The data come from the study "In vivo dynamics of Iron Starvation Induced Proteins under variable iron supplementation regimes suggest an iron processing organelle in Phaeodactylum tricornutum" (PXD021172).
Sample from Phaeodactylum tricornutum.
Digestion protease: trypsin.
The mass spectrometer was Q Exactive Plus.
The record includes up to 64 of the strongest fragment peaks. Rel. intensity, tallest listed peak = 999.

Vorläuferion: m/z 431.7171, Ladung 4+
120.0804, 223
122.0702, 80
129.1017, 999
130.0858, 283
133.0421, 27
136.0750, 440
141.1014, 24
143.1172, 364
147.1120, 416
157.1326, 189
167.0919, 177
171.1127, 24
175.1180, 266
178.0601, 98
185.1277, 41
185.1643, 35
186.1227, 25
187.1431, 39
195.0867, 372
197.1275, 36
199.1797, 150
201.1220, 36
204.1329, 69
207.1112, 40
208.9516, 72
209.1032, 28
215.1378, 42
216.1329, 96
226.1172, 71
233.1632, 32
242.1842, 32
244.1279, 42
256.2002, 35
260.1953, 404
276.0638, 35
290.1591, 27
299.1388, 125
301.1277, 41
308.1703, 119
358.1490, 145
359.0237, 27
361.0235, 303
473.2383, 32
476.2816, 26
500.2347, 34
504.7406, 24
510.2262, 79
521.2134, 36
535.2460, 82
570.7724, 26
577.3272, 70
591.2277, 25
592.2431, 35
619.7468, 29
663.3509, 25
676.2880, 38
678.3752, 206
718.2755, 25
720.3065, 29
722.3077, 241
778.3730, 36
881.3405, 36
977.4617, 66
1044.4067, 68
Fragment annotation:
- 129.1017: y(1)-H2O
- 130.0858: y(1)-NH3
- 133.0421: immonium C(cam)
- 136.0750: immonium Y
- 147.1120: y(1)
- 199.1797: a(2)
- 242.1842: y(2)-H2O
- 256.2002: a(3)
- 260.1953: y(2)
- 308.1703: internal IGH
- 358.1490: internal GHY
- 521.2134: internal GHYY
- 535.2460: y(4)
- 570.7724: y(9)++
- 663.3509: y(5)
- 778.3730: y(6)
- 977.4617: y(8)
Best match: LIGHYYAQDKC[Carbamidomethyl]DIK
Conf.: confident, 99%
Lower-ranked matches: none
Formula: C77H118N20O23S
Cleavages seen: 7 of 13
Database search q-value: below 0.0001
Organism: Phaeodactylum tricornutum